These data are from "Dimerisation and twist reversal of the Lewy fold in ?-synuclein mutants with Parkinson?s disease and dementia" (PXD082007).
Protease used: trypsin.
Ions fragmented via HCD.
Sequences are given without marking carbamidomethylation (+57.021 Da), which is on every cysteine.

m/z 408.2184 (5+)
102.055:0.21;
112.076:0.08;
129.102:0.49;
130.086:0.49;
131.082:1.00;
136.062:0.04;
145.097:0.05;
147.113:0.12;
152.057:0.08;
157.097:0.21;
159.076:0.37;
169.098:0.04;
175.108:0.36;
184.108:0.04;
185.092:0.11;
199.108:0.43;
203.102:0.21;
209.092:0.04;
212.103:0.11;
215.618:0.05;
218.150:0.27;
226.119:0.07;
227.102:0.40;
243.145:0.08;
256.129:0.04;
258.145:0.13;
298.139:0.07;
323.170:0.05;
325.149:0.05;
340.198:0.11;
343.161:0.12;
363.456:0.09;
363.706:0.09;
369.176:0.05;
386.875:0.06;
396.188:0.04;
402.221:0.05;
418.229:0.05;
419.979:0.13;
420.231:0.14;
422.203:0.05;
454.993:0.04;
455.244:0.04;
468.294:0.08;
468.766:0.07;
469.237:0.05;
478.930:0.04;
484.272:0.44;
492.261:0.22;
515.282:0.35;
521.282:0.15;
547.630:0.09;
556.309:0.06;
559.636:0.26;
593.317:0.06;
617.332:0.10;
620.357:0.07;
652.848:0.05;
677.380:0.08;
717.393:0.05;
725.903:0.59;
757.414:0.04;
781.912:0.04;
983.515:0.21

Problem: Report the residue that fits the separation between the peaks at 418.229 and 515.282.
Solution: Here the gap is 97.053, a match for proline (P) with its residue mass of 97.053.

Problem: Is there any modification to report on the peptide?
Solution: Nope.

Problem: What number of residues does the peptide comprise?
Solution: Residue count: 19.

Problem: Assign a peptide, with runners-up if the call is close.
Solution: SATTPEPNKKPENKPAEAK, secure

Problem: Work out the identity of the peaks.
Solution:
imm(E) 102.06
y1-H2O 129.10
y1-NH3 130.09
a2 131.08
y1 147.11
b2 159.08
int(PA) 169.10
int(TT-CO) 175.11
int(PN-CO) 184.11
int(TT-H2O) 185.09
int(TP) 199.11
int(TT) 203.10
int(PE-H2O) 209.09
int(PN) 212.10
y2 218.15
int(PE) 227.10
int(NK) 243.15
y5^2+ 258.15
int(PAE) 298.14
int(PNK) 340.20
b4-H2O 343.16
int(PAEA) 369.18
y4 418.23
int(PNKK) 468.29
int(EPNK) 469.24
y13^3+ 484.27
y9^2+ 492.26
y5 515.28
y10^2+ 556.31
y15^3+ 559.64
y16^3+ 593.32
y11^2+ 620.36
y12^2+ 677.38
y13-NH3^2+ 717.39
y13^2+ 725.90
y7 757.41
y14-NH3^2+ 781.91
y9 983.52

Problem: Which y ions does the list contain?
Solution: y1, y2, y4, y5, y7, y9, y10, y11, y12, y13, y15 and y16.